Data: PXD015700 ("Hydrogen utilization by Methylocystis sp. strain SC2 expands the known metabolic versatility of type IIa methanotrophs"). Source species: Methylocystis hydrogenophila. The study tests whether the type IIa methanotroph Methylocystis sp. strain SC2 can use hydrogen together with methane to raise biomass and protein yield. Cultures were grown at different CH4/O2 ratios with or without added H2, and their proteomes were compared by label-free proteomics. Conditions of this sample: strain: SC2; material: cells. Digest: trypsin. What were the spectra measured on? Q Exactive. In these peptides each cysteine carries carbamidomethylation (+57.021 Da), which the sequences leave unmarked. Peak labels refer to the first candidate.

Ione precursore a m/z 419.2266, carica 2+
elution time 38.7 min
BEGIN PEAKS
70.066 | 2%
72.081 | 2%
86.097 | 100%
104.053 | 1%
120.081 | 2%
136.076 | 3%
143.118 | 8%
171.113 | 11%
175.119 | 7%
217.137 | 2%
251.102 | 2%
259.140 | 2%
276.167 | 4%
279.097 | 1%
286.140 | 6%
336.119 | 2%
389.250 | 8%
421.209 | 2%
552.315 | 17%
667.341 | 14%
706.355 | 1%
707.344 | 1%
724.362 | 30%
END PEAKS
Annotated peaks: 175.119 [y1+] | 276.167 [y2+] | 389.250 [y3+] | 552.315 [y4+] | 667.341 [y5+] | 724.362 [y6+] | 171.113 [b2+] | 286.140 [b3+] | 259.140 [y2-NH3+] | 706.355 [y6-H2O+] | 143.118 [a2+] | 251.102 [internal DY-CO] | 279.097 [internal DY] | 336.119 [internal GDY] | 86.097 [imm. L/I] | 136.076 [imm. Y]
Likeliest peptide: LGDYLTR [firm, 99%]
Modifications: none | Intensity explained: 95% | Bond coverage: 6 of 6 | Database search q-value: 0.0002 | Observed mass: 836.439 Da | Stretches of unproven order: none